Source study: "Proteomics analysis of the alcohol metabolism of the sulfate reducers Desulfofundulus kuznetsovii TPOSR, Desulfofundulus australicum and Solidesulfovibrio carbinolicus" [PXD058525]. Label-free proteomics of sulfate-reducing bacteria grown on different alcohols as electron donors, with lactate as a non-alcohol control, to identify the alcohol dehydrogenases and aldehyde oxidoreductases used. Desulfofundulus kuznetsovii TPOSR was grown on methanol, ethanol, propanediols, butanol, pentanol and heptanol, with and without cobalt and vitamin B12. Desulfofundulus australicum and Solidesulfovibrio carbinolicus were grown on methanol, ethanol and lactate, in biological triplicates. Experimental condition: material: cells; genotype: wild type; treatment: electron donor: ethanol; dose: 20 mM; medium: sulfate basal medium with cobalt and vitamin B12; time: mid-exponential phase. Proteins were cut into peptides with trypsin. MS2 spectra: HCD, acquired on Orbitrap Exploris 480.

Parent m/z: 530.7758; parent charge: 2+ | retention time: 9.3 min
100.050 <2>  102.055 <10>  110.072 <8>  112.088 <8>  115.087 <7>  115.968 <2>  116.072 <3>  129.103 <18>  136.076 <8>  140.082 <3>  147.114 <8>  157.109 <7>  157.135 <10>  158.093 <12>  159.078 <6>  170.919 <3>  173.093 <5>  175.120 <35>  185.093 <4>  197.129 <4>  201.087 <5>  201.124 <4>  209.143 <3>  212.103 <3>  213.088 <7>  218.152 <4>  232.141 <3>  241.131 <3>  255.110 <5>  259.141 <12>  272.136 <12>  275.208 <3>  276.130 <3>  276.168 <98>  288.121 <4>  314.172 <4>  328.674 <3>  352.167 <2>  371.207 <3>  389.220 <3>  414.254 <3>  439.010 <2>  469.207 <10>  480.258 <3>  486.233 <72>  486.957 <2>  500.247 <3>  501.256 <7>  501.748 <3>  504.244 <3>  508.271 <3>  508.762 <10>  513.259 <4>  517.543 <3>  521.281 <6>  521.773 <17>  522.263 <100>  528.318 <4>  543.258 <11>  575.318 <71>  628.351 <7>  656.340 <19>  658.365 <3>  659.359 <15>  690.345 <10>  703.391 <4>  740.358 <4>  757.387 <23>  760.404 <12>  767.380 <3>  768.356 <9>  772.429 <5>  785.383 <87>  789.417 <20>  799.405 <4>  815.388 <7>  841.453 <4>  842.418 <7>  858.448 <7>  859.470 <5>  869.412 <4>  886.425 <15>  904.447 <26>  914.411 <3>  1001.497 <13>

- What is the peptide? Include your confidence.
  RDVDGLETR [firm]

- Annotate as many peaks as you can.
  175.120 y1 | 276.168 y2 | 575.318 y5 | 690.345 y6 | 789.417 y7 | 904.447 y8 | 272.136 b2 | 371.207 b3 | 486.233 b4 | 543.258 b5 | 656.340 b6 | 328.674 b6^2 | 785.383 b7 | 886.425 b8 | 157.109 y1-H2O | 158.093 y1-NH3 | 259.141 y2-NH3 | 255.110 b2-NH3 | 469.207 b4-NH3 | 767.380 b7-H2O | 768.356 b7-NH3 | 869.412 b8-NH3 | 757.387 a7 | 521.773 prec-H2O^2 | 522.263 prec-NH3^2 | 102.055 Imm-E | 112.088 Imm-R-NH3

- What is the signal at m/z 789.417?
  m/z 789.417 corresponds to y7, i.e. the last 7 residues (VDGLETR), charge 1+.

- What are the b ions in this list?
  b2, b3, b4, b5, b6, b7 and b8.

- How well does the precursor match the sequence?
  +5.8 ppm, based on a calculated m/z of 530.7727.

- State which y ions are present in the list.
  y1, y2, y5, y6, y7 and y8.